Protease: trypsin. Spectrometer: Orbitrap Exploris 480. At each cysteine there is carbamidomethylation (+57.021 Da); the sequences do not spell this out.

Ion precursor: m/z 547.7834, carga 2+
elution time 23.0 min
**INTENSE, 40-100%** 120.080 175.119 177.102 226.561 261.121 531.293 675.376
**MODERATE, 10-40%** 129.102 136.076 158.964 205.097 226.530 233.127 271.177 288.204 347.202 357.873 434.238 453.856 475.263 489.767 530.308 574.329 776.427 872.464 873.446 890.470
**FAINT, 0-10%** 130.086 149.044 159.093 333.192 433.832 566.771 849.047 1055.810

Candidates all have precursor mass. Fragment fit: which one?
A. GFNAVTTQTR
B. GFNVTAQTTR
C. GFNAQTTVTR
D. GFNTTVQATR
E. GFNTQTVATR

Candidate D.

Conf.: very high
Assigned peaks: 175.119 [y1], 347.202 [y3], 475.263 [y4], 574.329 [y5], 675.376 [y6], 776.427 [y7], 890.470 [y8], 205.097 [b2], 872.464 [y8-H2O], 873.446 [y8-NH3], 177.102 [a2], 120.080 [Imm-F]